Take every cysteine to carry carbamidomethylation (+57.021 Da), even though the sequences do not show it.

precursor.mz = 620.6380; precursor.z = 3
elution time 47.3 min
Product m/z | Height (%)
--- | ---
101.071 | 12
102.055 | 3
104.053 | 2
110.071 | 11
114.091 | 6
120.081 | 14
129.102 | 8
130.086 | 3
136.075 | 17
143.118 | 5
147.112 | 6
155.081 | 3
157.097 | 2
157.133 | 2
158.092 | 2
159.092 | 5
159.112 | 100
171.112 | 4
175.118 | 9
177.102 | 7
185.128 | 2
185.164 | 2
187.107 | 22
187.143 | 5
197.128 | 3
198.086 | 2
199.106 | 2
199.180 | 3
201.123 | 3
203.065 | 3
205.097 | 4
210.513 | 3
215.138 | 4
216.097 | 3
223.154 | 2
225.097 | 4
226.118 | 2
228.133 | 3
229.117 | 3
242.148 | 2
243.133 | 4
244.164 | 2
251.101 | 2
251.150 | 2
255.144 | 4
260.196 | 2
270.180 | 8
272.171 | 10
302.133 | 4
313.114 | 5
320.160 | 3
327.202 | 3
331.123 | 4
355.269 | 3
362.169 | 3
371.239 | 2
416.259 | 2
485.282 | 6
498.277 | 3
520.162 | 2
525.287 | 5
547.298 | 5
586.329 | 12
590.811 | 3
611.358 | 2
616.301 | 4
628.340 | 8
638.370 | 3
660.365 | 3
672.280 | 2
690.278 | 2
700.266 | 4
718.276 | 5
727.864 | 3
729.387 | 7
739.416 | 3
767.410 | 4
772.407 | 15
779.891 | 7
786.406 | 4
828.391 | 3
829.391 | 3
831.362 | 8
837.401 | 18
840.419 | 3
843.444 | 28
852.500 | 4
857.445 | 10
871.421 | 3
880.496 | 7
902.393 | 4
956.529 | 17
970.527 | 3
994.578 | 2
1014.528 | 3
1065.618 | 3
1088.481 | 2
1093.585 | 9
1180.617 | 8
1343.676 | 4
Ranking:
1. SVDSQYSHLAWTNVPR: 99%
PTMs: none | Chemical formula: C82H122N24O26 | Mass error: -2.2 ppm | From protein: thioredoxin-dependent peroxiredoxin (LOC116290923, A0A6P8HMN3) | Residues: 122-137 | Observed mass: 1858.892 Da | Order not fixed by the main ion series: S1-V2, S4-Q5
Ions assigned:
m/z 159.11: a2
m/z 843.44: y7
m/z 187.11: b2
m/z 837.40: y14²⁺
m/z 136.08: imm. Y
m/z 956.53: y8
m/z 772.41: y6
m/z 586.33: y5
m/z 101.07: imm. Q
m/z 110.07: imm. H
m/z 272.17: y2
m/z 1093.59: y9
m/z 175.12: y1
m/z 1180.62: y10
m/z 779.89: y13²⁺
m/z 485.28: y4
m/z 159.09: imm. W
m/z 313.11: internal DSQ-H2O
m/z 547.30: y9²⁺
m/z 331.12: internal DSQ
m/z 255.14: y2-NH3
m/z 302.13: b3
m/z 1343.68: y11
m/z 225.10: internal SH
m/z 216.10: internal SQ
m/z 727.86: y12-NH3²⁺
m/z 828.39: y14-H2O²⁺
m/z 203.07: internal DS
m/z 197.13: internal VP
m/z 590.81: y10²⁺
m/z 371.24: y3
m/z 157.13: internal LA-CO
m/z 185.13: internal LA
m/z 223.15: internal HL-CO
m/z 158.09: y1-NH3
m/z 251.15: internal HL
m/z 198.09: internal SQ-H2O
m/z 251.10: internal YS

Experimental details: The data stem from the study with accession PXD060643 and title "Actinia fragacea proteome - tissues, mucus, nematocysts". The analysed material came from Actinia fragacea. Conditions of this sample: material: nematocysts; extract: SDT buffer protein extract, trypsin digest. Proteins were subjected to digestion with trypsin. Instrument of acquisition: Q Exactive HF.